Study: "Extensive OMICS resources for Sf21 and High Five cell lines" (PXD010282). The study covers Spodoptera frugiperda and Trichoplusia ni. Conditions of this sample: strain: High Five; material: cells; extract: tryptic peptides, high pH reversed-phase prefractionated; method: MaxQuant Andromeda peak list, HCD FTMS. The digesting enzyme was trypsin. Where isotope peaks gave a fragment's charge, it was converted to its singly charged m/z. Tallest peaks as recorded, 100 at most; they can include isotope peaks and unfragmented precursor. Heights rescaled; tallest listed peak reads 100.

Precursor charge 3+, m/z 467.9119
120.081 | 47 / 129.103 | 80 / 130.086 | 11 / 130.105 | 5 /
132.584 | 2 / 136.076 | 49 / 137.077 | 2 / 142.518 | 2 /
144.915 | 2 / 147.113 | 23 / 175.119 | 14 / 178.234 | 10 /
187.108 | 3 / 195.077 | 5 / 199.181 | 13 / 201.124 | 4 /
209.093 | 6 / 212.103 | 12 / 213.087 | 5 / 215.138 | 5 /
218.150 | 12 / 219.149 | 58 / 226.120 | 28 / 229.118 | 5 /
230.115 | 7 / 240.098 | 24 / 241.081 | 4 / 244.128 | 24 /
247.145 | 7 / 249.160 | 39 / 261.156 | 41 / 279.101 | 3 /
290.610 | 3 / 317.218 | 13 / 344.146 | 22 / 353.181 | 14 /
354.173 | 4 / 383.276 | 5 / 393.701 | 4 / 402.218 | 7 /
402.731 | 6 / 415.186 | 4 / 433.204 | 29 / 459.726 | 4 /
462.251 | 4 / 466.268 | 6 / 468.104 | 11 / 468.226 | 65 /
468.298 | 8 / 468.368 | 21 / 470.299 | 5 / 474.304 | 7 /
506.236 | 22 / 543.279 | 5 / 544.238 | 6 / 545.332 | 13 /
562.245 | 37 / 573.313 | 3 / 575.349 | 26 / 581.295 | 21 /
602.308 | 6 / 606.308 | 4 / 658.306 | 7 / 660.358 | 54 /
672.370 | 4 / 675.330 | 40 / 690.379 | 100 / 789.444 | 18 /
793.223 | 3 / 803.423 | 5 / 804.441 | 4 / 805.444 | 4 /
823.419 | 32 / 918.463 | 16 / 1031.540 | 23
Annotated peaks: y1 +K at 147.113; y2 +N at 261.156; y4 +GD at 433.204; y5 +E at 562.245; y6 +L at 675.330; y7 +K at 803.423; y7 2+ at 402.218; y8 +D at 918.463; y8 2+ at 459.726; y9 +L at 1031.540; y1-H2O at 129.103; y1-NH3 at 130.086; y2-NH3 at 244.128; y4-H2O at 415.186; y5-H2O at 544.238; y6-NH3 at 658.306; y7-NH3 2+ at 393.701; b2-H2O at 240.098; b2-NH3 at 241.081; b3-H2O at 353.181; b3-NH3 at 354.173; b4-H2O at 466.268; b5-H2O at 581.295; a2 at 230.115; int. ILDK at 470.299; y1-H2O isotope at 130.105
Top hit: QEILDKLEGDNK
Confidence: 99%
Modified residues: none
Monoisotopic mass: 1400.7147 Da
Precursor mass error: -0.6 ppm
Explained intensity: 36%
Bonds covered: 8 of 11
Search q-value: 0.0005
Protein: Protein-lysine N-methyltransferase LOC113504911 (LOC113504911, A0A7E5WR27)
Organism: Trichoplusia ni
Precursor neutral mass: 1400.714 Da